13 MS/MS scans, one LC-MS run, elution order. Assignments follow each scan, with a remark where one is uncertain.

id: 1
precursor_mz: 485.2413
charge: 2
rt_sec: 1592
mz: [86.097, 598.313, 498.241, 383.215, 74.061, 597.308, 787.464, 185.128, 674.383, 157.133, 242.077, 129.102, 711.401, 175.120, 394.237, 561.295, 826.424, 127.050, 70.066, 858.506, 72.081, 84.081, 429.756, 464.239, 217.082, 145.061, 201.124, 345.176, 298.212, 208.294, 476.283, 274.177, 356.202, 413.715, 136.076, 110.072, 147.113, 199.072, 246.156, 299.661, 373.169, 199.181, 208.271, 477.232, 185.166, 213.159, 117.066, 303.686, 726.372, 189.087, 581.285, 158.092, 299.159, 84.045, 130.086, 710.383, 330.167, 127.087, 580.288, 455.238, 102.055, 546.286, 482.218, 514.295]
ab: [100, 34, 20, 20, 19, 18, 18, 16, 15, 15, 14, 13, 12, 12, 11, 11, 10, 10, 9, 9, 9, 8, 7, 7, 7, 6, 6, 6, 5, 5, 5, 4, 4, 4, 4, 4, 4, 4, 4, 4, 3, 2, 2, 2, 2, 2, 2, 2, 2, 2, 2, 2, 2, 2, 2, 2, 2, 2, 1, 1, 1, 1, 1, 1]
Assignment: (+43.01)-TDIVDHAR
ID confidence: 0.90
Formula: C39H64N14O15
Precursor mass error: +0.5 ppm
Matched intensity: 46%
Backbone bonds with an ion: 7 of 7
Ions assigned: 86.10 (immonium L/I) | 498.24 (y_4) | 383.22 (y_3) | 74.06 (immonium T) | 597.31 (y_5) | 242.08 (b_2-H2O) | 175.12 (y_1) | 72.08 (immonium V) | 145.06 (b_1) | 345.18 (a_3) | 110.07 (immonium H) | 246.16 (y_2) | 373.17 (b_3) | 185.17 (internal-IV-CO) | 213.16 (internal-IV) | 117.07 (a_1) | 158.09 (y_1-NH3) | 299.16 (y_5++) | 710.38 (y_6) | 580.29 (y_5-NH3)

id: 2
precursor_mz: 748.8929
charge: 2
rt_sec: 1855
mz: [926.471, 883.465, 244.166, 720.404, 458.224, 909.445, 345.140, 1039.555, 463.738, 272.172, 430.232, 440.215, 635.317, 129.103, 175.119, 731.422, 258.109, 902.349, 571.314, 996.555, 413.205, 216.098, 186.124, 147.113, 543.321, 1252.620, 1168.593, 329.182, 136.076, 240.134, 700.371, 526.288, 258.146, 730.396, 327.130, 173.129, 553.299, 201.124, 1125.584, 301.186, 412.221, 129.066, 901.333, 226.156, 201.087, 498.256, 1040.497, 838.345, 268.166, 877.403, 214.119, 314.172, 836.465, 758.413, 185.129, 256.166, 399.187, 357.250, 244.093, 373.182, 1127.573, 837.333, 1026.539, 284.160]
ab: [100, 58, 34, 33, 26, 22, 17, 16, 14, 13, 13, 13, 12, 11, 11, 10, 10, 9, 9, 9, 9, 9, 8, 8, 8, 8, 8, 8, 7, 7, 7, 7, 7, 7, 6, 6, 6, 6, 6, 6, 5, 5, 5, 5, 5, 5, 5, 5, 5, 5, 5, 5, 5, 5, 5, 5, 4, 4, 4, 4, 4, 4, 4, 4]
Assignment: LSGAELPED(+57.02)QKPR
ID confidence: 0.45
Lower-ranked matches: LSGAELPEDQK(+57.02)PR (0.25)
Too few site-determining ions to place the modification firmly.
Ions assigned (top candidate): 926.47 (y_7) | 458.22 (b_5) | 909.45 (y_7-NH3) | 345.14 (internal-SGAE) | 1039.56 (y_8) | 463.74 (y_7++) | 272.17 (y_2) | 430.23 (a_5) | 440.22 (b_5-H2O) | 175.12 (y_1) | 258.11 (internal-GAE) | 571.31 (b_6) | 216.10 (internal-SGA) | 1168.59 (y_9) | 329.18 (b_4) | 240.13 (b_3-H2O) | 700.37 (y_5) | 258.15 (b_3) | 173.13 (a_2) | 553.30 (b_6-H2O) | 201.12 (b_2) | 301.19 (a_4) | 129.07 (internal-GA) | 226.16 (internal-KP) | 201.09 (internal-AE) | 314.17 (internal-AEL)

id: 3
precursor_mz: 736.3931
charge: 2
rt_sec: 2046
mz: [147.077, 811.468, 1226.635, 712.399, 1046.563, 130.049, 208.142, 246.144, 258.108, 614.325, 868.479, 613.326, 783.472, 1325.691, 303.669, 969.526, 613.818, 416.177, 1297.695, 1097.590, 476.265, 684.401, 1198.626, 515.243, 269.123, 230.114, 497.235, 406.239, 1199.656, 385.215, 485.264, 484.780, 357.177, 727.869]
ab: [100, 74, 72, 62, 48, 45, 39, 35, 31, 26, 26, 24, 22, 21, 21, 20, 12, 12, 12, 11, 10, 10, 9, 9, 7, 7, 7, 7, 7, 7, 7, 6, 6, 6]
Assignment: RVEVEVVGTQEVQ
ID confidence: 0.99
Formula: C62H106N18O23
Precursor mass error: +2.6 ppm
Matched intensity: 77%
Backbone bonds with an ion: 9 of 12
Termini: one end was not made by the enzyme
Ions assigned: 147.08 (y_1) | 811.47 (b_7) | 1226.64 (b_11) | 712.40 (b_6) | 130.05 (y_1-NH3) | 246.14 (y_2) | 258.11 (internal-QE) | 868.48 (b_8) | 613.33 (b_5) | 783.47 (a_7) | 1325.69 (b_12) | 969.53 (b_9) | 613.82 (b_11++) | 416.18 (internal-GTQE) | 1097.59 (b_10) | 476.27 (b_9-H2O++) | 684.40 (a_6) | 230.11 (internal-TQ) | 406.24 (b_7++) | 385.22 (b_3) | 485.26 (b_9++) | 357.18 (y_3-H2O) | 727.87 (precursor-NH3++)

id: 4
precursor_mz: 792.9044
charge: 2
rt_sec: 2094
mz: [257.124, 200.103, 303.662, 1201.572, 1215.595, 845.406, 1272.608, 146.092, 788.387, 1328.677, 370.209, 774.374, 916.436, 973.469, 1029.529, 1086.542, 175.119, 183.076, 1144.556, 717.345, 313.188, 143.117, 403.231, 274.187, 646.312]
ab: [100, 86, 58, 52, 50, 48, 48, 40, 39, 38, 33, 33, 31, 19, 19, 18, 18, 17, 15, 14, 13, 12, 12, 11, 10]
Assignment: AQIADLQAQAD(+57.02)EVR
ID confidence: 0.60
Lower-ranked matches: AQIADLQAQADE(+57.02)VR (0.05)
Too few site-determining ions to place the modification firmly.
Ions assigned (top candidate): 200.10 (b_2) | 1201.57 (y_10) | 845.41 (y_7) | 1272.61 (y_11) | 774.37 (y_6) | 973.47 (y_8) | 1086.54 (y_9) | 175.12 (y_1) | 183.08 (b_2-NH3) | 313.19 (b_3) | 403.23 (y_3) | 274.19 (y_2) | 646.31 (y_5)

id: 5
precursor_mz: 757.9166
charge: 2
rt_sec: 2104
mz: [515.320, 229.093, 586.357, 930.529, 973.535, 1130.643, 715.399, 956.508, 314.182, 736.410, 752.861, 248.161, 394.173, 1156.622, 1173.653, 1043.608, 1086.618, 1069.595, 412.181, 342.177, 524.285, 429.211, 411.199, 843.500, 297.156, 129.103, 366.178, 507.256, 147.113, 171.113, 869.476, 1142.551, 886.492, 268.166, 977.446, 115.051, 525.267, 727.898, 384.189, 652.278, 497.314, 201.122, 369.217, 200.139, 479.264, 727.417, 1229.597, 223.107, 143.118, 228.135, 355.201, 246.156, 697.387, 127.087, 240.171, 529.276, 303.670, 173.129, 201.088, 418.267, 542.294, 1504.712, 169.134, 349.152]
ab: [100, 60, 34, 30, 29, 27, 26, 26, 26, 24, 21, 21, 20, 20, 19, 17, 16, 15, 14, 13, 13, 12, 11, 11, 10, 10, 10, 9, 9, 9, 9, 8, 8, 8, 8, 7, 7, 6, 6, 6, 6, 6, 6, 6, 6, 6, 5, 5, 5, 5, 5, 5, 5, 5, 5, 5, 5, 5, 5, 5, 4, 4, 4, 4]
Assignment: GGNLSLSK(+43.01)EAPGLTK
ID confidence: 0.90
Formula: C64H111N19O23
Precursor mass error: +5.7 ppm
Matched intensity: 68%
Backbone bonds with an ion: 12 of 14
Ions assigned: 515.32 (y_5) | 229.09 (b_3) | 586.36 (y_6) | 973.54 (y_9) | 715.40 (y_7) | 956.51 (y_9-NH3) | 314.18 (a_4) | 248.16 (y_2) | 1156.62 (y_11-NH3) | 1173.65 (y_11) | 1086.62 (y_10) | 1069.60 (y_10-NH3) | 412.18 (b_5-NH3) | 342.18 (b_4) | 524.29 (b_6-H2O) | 429.21 (b_5) | 411.20 (b_5-H2O) | 129.10 (y_1-H2O) | 147.11 (y_1) | 171.11 (internal-GL) | 869.48 (y_8-NH3) | 886.49 (y_8) | 268.17 (internal-PGL) | 115.05 (b_2) | 525.27 (b_6-NH3) | 497.31 (y_5-H2O) | 201.12 (internal-LS) | 369.22 (internal-PGLT) | 200.14 (internal-NL-CO) | 143.12 (internal-GL-CO) | 228.14 (internal-NL) | 697.39 (y_7-H2O) | 173.13 (internal-LS-CO) | 201.09 (internal-EA) | 418.27 (y_4) | 542.29 (b_6)

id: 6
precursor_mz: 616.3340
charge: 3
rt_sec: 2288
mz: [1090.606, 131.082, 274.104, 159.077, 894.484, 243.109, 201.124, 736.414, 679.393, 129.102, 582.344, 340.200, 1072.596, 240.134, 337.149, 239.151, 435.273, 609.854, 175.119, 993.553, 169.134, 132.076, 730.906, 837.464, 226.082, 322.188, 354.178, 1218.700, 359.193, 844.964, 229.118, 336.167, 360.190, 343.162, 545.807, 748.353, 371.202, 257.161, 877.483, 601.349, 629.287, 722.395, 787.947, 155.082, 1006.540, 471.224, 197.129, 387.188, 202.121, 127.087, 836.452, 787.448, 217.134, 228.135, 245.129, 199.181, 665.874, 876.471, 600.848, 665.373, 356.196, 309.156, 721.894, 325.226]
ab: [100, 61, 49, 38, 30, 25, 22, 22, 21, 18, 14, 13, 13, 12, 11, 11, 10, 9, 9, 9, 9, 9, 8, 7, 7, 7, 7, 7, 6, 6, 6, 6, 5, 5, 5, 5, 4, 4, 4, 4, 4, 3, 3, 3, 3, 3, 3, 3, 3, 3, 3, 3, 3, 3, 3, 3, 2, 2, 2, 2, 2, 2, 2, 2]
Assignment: unidentified

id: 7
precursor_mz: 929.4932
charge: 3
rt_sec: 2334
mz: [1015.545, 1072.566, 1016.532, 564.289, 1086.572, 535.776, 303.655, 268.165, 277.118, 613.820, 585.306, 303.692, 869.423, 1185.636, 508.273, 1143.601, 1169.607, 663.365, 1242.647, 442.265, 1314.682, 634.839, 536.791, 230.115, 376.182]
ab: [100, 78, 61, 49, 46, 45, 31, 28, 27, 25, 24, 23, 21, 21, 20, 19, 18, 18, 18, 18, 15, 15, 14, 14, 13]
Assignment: no reliable match

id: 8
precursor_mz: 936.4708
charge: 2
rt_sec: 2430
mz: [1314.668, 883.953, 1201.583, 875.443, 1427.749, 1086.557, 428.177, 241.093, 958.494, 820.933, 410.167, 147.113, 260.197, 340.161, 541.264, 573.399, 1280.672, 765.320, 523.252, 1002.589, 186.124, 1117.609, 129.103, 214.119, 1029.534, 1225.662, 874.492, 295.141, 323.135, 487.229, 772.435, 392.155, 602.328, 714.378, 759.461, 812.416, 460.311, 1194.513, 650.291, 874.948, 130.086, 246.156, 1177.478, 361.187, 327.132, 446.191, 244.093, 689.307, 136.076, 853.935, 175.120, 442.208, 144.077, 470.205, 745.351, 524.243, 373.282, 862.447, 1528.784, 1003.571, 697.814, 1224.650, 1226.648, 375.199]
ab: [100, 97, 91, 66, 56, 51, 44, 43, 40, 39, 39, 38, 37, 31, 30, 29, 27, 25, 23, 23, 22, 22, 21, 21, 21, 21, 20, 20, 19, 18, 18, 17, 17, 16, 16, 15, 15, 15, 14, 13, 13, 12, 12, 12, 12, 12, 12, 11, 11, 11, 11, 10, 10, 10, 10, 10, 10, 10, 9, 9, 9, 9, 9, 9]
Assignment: unassigned

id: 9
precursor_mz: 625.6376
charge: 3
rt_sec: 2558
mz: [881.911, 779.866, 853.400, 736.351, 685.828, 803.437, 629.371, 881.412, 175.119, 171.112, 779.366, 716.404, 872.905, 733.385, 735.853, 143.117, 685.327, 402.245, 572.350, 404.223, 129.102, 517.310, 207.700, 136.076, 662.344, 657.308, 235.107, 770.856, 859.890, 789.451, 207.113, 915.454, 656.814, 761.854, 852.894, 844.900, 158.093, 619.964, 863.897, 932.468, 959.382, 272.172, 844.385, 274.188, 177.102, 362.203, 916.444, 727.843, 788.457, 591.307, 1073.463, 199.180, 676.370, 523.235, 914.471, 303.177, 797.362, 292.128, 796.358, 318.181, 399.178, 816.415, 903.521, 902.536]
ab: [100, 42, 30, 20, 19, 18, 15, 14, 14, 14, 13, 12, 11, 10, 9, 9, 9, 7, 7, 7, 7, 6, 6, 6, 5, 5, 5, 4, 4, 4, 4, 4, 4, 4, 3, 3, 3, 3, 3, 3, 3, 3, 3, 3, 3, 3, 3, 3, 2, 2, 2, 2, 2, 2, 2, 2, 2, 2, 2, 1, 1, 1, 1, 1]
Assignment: no reliable match

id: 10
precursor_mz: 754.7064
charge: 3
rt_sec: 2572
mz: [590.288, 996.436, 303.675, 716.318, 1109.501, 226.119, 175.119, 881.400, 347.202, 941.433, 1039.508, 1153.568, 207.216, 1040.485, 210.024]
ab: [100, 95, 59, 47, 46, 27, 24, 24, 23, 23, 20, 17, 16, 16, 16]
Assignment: SKNN(+0.98)GVDPQVLIDQYGADTAR
ID confidence: 0.75
Lower-ranked matches: SKN(+0.98)NGVDPQVLIDQYGADTAR (0.15)
Too few site-determining ions to place the modification firmly.
Ions assigned (top candidate): 590.29 (y_6) | 996.44 (y_9) | 716.32 (b_7) | 1109.50 (y_10) | 226.12 (internal-PQ) | 175.12 (y_1) | 881.40 (y_8) | 347.20 (y_3) | 941.43 (b_9) | 1153.57 (b_11) | 1040.49 (b_10)

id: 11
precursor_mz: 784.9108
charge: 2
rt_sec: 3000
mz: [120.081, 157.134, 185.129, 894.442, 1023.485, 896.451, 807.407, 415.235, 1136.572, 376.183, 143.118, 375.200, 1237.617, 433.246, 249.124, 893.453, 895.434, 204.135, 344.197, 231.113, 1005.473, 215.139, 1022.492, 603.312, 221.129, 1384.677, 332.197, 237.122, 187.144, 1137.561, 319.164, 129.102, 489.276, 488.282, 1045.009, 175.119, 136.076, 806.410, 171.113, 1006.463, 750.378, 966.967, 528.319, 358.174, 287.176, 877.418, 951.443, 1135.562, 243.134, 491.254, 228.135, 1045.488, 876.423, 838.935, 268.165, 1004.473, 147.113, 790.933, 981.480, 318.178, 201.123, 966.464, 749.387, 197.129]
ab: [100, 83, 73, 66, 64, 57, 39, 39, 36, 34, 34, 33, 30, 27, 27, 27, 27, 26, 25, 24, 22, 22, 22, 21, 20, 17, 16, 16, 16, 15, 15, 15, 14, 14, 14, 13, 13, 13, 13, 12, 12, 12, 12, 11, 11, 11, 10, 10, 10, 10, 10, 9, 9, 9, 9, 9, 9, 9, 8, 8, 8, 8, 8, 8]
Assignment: AIFTLESGFN(+0.98)IGNGK
ID confidence: 0.75
Lower-ranked matches: AIFTLESGFNIGN(+0.98)GK (0.20)
Too few site-determining ions to place the modification firmly.
Ions assigned (top candidate): 120.08 (immonium F) | 157.13 (a_2) | 185.13 (b_2) | 894.44 (y_9) | 1023.49 (y_10) | 807.41 (y_8) | 415.24 (b_4-H2O) | 1136.57 (y_11) | 143.12 (internal-IG-CO) | 375.20 (y_4) | 1237.62 (y_12) | 433.25 (b_4) | 249.12 (internal-FT) | 204.14 (y_2) | 231.11 (internal-FT-H2O) | 1005.47 (y_10-H2O) | 215.14 (internal-TL) | 603.31 (y_6) | 221.13 (internal-FT-CO) | 1384.68 (y_13) | 332.20 (b_3) | 187.14 (internal-TL-CO) | 129.10 (y_1-H2O) | 488.28 (y_5) | 171.11 (internal-IG) | 1006.46 (y_10-NH3) | 750.38 (y_7) | 528.32 (b_5-H2O) | 358.17 (y_4-NH3) | 877.42 (y_9-NH3) | 243.13 (internal-LE) | 491.25 (internal-FTLE) | 876.42 (y_9-H2O) | 147.11 (y_1) | 318.18 (y_3) | 749.39 (y_14++) | 197.13 (internal-TL-H2O)

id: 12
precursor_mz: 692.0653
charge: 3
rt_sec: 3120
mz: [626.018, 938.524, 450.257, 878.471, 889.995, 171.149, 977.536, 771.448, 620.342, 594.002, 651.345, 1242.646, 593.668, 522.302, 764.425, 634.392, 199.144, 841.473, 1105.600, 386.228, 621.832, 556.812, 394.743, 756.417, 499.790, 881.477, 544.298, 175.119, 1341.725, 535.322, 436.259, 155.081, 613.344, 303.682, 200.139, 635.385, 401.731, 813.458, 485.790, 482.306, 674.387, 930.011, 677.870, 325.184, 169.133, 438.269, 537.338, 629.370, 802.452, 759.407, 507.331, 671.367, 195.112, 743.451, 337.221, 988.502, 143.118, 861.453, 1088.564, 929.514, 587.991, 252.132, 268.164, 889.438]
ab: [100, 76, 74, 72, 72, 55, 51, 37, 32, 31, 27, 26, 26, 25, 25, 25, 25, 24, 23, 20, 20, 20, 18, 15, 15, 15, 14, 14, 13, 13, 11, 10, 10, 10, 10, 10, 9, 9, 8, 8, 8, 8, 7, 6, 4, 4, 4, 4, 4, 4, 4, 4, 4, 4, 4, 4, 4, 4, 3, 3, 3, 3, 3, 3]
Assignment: none found

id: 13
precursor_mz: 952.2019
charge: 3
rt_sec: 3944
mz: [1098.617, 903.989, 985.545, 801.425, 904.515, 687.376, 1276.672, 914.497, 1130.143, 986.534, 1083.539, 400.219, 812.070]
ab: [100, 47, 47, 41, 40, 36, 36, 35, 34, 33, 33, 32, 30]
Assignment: VADIIGTIEGIAFQTNILALNAAVEAAR
ID confidence: 0.50
Ions assigned: 1098.62 (y_11) | 985.55 (y_10) | 801.43 (y_8) | 687.38 (y_7) | 914.50 (y_9)

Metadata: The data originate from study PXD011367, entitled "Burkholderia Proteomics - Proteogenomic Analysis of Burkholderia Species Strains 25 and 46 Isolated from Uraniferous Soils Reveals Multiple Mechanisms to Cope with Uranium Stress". The sample material stems from Burkholderia sp. H5.7(2011). Sample details: strain: SRS-46; genome: SAMN08567954; material: cells; treatment: untreated (no uranium); dose: 0 µM uranium; time: 1 day; medium: 4 M medium with 0.04% yeast extract. Protein cleavage by trypsin. Analysis was carried out on Q Exactive.